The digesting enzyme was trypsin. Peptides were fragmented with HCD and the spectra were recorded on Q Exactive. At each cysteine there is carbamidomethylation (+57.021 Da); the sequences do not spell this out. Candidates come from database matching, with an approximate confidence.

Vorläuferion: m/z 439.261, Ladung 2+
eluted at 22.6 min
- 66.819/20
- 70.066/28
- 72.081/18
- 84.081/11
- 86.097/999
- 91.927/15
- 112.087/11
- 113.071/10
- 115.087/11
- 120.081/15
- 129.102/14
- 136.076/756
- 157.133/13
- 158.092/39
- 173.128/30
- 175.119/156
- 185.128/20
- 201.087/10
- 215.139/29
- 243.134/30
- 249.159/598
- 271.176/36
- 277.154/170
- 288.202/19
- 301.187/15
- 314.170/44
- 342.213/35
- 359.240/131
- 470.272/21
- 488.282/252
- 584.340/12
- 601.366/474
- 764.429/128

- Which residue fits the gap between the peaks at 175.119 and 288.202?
  It works out to 113.083, which fits leucine or isoleucine (L/I) (residue mass 113.084).

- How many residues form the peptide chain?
  Length: 7 residues.

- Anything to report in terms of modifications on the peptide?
  No.

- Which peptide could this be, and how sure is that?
  LYIEALR
Est. probability: 0.99

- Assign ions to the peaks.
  {"y_1 +R": 175.119, "y_2 +L": 288.202, "y_3 +A": 359.240, "y_4 +E": 488.282, "y_5 +I": 601.366, "y_5²⁺": 301.187, "y_6 +Y": 764.429, "b_2 +LY": 277.154, "y_1-NH3": 158.092, "y_2-NH3": 271.176, "y_3-NH3": 342.213, "y_4-H2O": 470.272, "y_5-NH3": 584.340, "a_2": 249.159, "int AL-CO": 157.133, "int AL": 185.128, "int EA": 201.087, "int IE-CO": 215.139, "int IE": 243.134, "int IEA": 314.170, "imm. L/I": 86.097, "imm. R-NH3": 112.087, "imm. Y": 136.076}

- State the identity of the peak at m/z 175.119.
  m/z 175.119 corresponds to y_1, i.e. the last residue (R), charge 1+.

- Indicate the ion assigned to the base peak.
  At m/z 86.097: imm. L/I, corresponding to the immonium ion of leucine or isoleucine.

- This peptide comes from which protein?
  Branched-chain alpha-keto acid dehydrogenase E1 subunit (bkdAB, F4LW55, Tepidanaerobacter acetatoxydans), residues 5 to 11.

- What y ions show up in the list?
  y1, y2, y3, y4, y5 and y6.